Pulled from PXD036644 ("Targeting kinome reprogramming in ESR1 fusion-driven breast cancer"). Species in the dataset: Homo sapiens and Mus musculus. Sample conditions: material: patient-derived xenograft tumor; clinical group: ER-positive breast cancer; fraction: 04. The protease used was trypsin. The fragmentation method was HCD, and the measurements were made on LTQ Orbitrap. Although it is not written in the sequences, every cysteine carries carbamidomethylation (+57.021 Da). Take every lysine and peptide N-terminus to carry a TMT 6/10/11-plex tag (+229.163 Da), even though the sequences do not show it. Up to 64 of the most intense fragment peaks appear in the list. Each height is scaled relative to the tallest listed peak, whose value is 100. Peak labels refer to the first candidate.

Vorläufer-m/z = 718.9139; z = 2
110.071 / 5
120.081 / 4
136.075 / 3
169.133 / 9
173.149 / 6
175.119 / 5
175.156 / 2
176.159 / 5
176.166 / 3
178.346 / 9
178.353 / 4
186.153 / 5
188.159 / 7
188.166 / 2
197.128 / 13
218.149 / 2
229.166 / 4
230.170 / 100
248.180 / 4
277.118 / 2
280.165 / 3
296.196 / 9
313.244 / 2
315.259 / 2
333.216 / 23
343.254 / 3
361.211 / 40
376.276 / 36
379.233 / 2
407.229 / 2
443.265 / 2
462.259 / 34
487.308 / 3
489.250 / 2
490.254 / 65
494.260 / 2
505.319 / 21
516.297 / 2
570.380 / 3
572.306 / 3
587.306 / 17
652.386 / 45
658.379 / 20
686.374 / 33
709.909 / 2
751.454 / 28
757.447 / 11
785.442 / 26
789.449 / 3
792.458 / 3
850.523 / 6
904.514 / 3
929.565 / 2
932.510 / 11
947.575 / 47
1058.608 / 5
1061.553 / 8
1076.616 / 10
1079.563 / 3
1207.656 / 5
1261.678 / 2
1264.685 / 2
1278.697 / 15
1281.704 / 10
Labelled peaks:
120.081  Imm-F
169.133  internal-PV-CO
197.128  internal-PV
230.170  cleaved tag
277.118  internal-FE
296.196  internal-PVV
333.216  a1
361.211  b1
376.276  y1
443.265  internal-PVVF
462.259  a2
487.308  y2-H2O
490.254  b2
505.319  y2
572.306  internal-PVVFE
587.306  b3
652.386  y3
658.379  a4
686.374  b4
709.909  precursor-H2O²⁺
751.454  y4
757.447  a5
785.442  b5
850.523  y5
904.514  a6
929.565  y6-H2O
932.510  b6
947.575  y6
1058.608  y7-H2O
1061.553  b7
1076.616  y7
Putative IDs:
1) MEPVVFEK, 0.99
Formula: C61[13C]8H111N11[15N]2O17S
Theoretical neutral mass: 1435.8151 Da
Explained intensity: 83%
Backbone bonds with an ion: 7 of 7
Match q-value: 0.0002
From protein: Stromal membrane-associated protein 2 (Smap2, Q7TN29)
Taxon: Mus musculus
Measured neutral mass: 1435.813 Da